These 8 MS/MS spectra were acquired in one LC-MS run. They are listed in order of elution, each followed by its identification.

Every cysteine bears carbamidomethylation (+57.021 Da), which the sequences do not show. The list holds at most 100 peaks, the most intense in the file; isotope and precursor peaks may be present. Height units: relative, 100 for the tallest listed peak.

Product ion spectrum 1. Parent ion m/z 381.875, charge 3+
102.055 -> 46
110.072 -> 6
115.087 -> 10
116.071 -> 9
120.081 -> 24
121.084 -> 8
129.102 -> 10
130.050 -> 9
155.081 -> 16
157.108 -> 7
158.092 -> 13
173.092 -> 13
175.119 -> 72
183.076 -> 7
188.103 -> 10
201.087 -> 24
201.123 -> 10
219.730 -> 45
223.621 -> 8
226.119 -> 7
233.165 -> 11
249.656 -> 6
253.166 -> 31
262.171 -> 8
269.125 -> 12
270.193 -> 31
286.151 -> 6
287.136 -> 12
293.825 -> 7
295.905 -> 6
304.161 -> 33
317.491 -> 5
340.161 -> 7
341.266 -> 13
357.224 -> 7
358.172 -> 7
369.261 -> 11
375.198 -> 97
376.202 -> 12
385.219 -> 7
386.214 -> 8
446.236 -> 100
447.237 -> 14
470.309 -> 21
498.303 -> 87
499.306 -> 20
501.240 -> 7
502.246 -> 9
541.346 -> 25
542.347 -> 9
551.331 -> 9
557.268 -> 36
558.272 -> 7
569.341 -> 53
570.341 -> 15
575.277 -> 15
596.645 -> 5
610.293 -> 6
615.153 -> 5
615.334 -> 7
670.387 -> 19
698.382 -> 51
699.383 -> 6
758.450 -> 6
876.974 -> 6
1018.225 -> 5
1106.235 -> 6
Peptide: LRVEAEAAER, probability 99%
Calculated mass: 1142.6044 Da
Precursor neutral mass: 1142.603 Da
Ion assignments: E immonium at 102.06 | y1-H2O at 157.11 | y1-NH3 at 158.09 | int(EA-CO) at 173.09 | y1 at 175.12 | int(EA-H2O) at 183.08 | y3^2 at 188.10 | int(EA) at 201.09 | y4^2 at 223.62 | b4^2 at 249.66 | b2-NH3 at 253.17 | b2 at 270.19 | y2-H2O at 286.15 | y2-NH3 at 287.14 | y2 at 304.16 | a3 at 341.27 | y3-NH3 at 358.17 | b3 at 369.26 | y3 at 375.20 | y3 13C at 376.20 | int(RVE) at 385.22 | y4 at 446.24 | y4 13C at 447.24 | a4 at 470.31 | b4 at 498.30 | b4 13C at 499.31 | a5 at 541.35 | a5 13C at 542.35 | b5-H2O at 551.33 | y5-H2O at 557.27 | y5-H2O 13C at 558.27 | b5 at 569.34 | b5 13C at 570.34 | y5 at 575.28 | a6 at 670.39 | b6 at 698.38 | b6 13C at 699.38

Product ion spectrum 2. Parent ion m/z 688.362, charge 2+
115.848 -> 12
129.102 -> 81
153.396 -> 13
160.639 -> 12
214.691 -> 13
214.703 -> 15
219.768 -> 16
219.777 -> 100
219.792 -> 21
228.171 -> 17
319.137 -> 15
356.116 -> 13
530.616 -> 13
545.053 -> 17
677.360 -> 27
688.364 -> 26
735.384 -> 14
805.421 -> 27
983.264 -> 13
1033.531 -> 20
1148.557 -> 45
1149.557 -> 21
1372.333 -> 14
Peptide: VKDEVQGISGSTR, probability 90%
Calculated mass: 1374.7103 Da
Precursor neutral mass: 1374.709 Da
Ion assignments: b2 at 228.17 | y7 at 677.36 | p^2 at 688.36 | y8 at 805.42 | y10 at 1033.53 | y11 at 1148.56 | y11 13C at 1149.56

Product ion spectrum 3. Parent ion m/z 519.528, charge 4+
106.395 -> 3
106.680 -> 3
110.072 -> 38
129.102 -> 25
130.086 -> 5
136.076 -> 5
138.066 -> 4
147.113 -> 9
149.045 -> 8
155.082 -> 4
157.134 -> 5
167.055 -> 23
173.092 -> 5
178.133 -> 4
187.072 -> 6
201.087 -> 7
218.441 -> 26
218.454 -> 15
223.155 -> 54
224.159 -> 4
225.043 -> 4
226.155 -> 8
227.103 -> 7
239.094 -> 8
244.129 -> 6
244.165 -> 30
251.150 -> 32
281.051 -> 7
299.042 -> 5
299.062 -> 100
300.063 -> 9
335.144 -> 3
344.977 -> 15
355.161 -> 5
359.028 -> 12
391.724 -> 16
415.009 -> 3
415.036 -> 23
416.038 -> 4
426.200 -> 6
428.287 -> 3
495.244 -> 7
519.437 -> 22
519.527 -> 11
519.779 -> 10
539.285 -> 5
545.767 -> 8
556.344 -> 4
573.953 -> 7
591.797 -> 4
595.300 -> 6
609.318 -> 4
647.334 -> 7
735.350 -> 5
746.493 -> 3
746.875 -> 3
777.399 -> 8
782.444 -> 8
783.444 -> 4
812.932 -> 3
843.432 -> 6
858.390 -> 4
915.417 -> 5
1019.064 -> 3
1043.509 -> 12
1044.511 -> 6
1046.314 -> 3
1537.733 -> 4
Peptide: HIAEETARAEGKPEQALPK, probability 90%
Calculated mass: 2074.0807 Da
Precursor neutral mass: 2074.083 Da
Ion assignments: H immonium at 110.07 | y1-H2O at 129.10 | y1-NH3 at 130.09 | y1 at 147.11 | a2 at 223.16 | a2 13C at 224.16 | y2-H2O at 226.16 | y2 at 244.17 | b2 at 251.15 | int(PEQ) at 355.16 | y7^2 at 391.72 | int(PEQA) at 426.20 | y4 at 428.29 | p^4 at 519.53 | p^4 13C at 519.78 | int(PEQAL) at 539.29 | b10-H2O^2 at 545.77 | y5 at 556.34 | b12^2 at 647.33 | y7 at 782.44 | y7 13C at 783.44 | y15^2 at 812.93

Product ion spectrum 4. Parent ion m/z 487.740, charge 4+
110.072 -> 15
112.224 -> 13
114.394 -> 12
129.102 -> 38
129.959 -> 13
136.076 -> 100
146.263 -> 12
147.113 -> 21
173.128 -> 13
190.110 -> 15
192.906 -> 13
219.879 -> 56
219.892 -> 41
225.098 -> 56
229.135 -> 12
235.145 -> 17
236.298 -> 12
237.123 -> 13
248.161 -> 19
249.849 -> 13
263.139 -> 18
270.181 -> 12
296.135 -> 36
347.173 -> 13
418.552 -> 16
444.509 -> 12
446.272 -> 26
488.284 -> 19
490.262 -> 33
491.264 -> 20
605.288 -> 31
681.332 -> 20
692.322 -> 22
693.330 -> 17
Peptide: SHAPGDKVSITYSDGGQTK, probability 90%
Calculated mass: 1946.9334 Da
Precursor neutral mass: 1946.931 Da
Ion assignments: H immonium at 110.07 | y1-H2O at 129.10 | Y immonium at 136.08 | y1 at 147.11 | b2 at 225.10 | y5-NH3^2 at 237.12 | y2 at 248.16 | b3 at 296.14 | b7^2 at 347.17 | y5 at 490.26 | y5 13C at 491.26 | y6 at 605.29 | y7 at 692.32 | y7 13C at 693.33

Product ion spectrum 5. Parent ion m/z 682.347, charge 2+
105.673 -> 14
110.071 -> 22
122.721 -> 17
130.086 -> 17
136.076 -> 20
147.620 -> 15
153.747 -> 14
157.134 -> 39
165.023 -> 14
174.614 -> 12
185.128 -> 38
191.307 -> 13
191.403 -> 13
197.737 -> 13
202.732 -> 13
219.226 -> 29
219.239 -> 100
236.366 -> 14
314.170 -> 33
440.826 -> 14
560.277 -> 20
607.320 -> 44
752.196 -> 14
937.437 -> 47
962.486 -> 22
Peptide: LAELGDSAPPHEK, probability 90%
Calculated mass: 1362.6779 Da
Precursor neutral mass: 1362.679 Da
Ion assignments: H immonium at 110.07 | y1-NH3 at 130.09 | a2 at 157.13 | b2 at 185.13 | b3 at 314.17 | y5 at 607.32 | y9 at 937.44

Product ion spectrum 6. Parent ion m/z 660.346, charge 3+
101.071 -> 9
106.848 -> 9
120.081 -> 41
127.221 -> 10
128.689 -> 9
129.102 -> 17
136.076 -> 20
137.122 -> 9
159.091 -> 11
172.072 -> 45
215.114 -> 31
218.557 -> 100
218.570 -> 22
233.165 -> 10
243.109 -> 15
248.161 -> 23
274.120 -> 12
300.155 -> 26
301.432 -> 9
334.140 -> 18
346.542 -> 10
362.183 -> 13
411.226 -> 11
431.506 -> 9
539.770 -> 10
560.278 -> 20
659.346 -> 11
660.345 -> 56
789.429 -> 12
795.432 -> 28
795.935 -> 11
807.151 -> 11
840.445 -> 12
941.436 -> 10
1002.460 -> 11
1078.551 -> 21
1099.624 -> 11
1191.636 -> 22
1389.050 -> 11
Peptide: GGGAFGELVITHDVSKYTK, probability 90%
Calculated mass: 1978.0160 Da
Precursor neutral mass: 1978.016 Da
Ion assignments: F immonium at 120.08 | y1-H2O at 129.10 | Y immonium at 136.08 | b3 at 172.07 | a4 at 215.11 | b4 at 243.11 | y2 at 248.16 | int(GEL) at 300.16 | int(FGE) at 334.14 | y3 at 411.23 | p^3 at 660.35 | y14^2 at 795.43 | y14^2 13C at 795.94 | y7 at 840.45 | y9 at 1078.55 | y10 at 1191.64

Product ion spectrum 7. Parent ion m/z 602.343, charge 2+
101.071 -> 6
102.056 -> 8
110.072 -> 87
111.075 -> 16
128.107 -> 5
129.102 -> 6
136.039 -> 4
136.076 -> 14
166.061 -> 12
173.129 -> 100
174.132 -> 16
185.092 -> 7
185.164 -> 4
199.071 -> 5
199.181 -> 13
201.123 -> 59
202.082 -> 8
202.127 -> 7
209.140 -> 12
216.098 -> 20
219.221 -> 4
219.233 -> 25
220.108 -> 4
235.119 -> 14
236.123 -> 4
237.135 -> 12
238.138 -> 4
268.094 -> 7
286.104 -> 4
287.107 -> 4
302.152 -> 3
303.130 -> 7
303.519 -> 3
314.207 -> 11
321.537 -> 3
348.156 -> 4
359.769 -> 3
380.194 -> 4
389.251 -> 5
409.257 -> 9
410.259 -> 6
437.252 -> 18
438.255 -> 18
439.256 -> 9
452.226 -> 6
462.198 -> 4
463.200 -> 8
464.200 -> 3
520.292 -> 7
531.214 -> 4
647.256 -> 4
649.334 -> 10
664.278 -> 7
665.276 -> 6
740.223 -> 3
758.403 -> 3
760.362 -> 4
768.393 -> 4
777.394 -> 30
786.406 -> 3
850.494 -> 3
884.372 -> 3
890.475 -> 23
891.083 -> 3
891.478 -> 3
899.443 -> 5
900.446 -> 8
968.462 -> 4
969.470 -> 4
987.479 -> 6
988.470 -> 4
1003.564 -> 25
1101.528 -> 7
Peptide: TVLIQEMITR, probability 99%
Calculated mass: 1202.6693 Da
Precursor neutral mass: 1202.671 Da
Ion assignments: Q immonium at 101.07 | E immonium at 102.06 | a2 at 173.13 | a2 13C at 174.13 | b2 at 201.12 | b2 13C at 202.13 | b3 at 314.21 | y6-H2O^2 at 380.19 | y3 at 389.25 | y4 at 520.29 | y5 at 649.33 | y6-NH3 at 760.36 | y6 at 777.39 | y7 at 890.48 | y7 13C at 891.48 | y8 at 1003.56

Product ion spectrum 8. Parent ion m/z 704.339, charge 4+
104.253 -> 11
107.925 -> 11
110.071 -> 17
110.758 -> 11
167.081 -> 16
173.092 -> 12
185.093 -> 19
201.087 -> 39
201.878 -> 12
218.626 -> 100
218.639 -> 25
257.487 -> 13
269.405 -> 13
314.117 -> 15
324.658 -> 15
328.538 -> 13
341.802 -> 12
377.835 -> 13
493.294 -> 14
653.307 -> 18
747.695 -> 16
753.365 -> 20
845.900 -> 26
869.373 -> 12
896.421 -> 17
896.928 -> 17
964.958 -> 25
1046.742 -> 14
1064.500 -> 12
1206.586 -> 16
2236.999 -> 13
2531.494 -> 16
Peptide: EMAELIAQHTGQTVEQITADSDRDR, probability 90%
Calculated mass: 2813.3250 Da
Precursor neutral mass: 2813.327 Da
Ion assignments: H immonium at 110.07 | b3-H2O at 314.12 | y5^2 at 324.66 | y11^2 at 653.31 | y20^3 at 747.70 | y13^2 at 753.37 | y15^2 at 845.90 | y16^2 at 896.42 | y16^2 13C at 896.93 | y17^2 at 964.96 | y19^2 at 1064.50 | b21-NH3 at 2237.00

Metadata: Proteolysis was carried out with trypsin. These are HCD spectra acquired on Q Exactive.